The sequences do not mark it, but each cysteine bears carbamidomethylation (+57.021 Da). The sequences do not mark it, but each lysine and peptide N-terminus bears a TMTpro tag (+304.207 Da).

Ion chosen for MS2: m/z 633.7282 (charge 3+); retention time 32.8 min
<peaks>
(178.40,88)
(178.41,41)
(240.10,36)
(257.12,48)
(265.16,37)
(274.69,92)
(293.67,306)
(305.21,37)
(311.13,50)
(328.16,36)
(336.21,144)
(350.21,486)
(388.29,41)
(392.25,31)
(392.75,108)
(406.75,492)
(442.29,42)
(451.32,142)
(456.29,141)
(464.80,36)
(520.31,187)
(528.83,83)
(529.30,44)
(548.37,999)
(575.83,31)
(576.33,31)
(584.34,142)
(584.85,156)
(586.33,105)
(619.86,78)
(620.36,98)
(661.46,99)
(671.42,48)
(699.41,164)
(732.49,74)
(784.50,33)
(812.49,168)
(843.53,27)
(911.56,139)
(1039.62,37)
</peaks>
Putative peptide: SHGLLVQQALPK, probability 99%
Modifications: only the fixed ones; Elemental formula: C74[13C]14H149N19[15N]4O22; Error: +1.5 ppm; Matched intensity: 87%; Cleavages seen: 11 of 11; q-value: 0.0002; Neutral mass: 1898.163 Da; Residues the ladder does not order: none
Annotation: int(QQ) at 257.12, b2²⁺ at 265.16, y2²⁺ at 274.69, b3²⁺ at 293.67, intact tag at 305.21, int(QQA) at 328.16, b4²⁺ at 350.21, b1 at 392.25, b5²⁺ at 406.75, y1 at 451.32, b6²⁺ at 456.29, b7²⁺ at 520.31, b2 at 529.30, y2 at 548.37, b8-NH3²⁺ at 575.83, b8-NH3²⁺ isotope at 576.33, b8²⁺ at 584.34, b8²⁺ isotope at 584.85, b3 at 586.33, b9²⁺ at 619.86, b9²⁺ isotope at 620.36, y3 at 661.46, a4 at 671.42, b4 at 699.41, y4 at 732.49, a5 at 784.50, b5 at 812.49, y5-NH3 at 843.53, b6 at 911.56, b7 at 1039.62

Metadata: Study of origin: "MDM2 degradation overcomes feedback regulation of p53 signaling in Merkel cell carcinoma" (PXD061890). The sample was prepared from Homo sapiens. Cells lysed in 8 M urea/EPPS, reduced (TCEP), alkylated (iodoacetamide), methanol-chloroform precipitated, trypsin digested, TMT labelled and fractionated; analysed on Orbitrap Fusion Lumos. Proteolysis: trypsin. Instrument and fragmentation method: Orbitrap Fusion Lumos, HCD.